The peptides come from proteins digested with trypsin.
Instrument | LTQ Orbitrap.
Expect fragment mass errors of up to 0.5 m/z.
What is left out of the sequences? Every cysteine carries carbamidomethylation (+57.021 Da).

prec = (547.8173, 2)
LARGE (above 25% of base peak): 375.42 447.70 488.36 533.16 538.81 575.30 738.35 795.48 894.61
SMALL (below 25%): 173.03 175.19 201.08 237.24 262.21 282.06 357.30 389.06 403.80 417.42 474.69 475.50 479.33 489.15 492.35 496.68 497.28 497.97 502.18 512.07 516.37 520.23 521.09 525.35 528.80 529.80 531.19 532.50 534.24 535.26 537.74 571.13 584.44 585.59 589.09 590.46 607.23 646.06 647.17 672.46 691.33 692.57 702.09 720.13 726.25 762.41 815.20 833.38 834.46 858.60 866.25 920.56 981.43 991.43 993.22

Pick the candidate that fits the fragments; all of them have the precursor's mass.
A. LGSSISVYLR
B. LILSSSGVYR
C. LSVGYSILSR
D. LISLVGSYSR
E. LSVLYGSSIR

Candidate C, LSVGYSILSR.

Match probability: 99%
Fragment assignments: 795.48 (y7); 894.61 (y8); 575.30 (y5); 738.35 (y6); 447.70 (y8++); 538.81 (p-H2O++); 488.36 (y4); 375.42 (y3); 833.38 (b8); 262.21 (y2); 520.23 (b5); 502.18 (b5-H2O); 282.06 (b3-H2O); 981.43 (y9); 201.08 (b2); 834.46 (b8 13C); 492.35 (a5); 607.23 (b6); 521.09 (b5 13C); 173.03 (a2); 175.19 (y1); 920.56 (b9)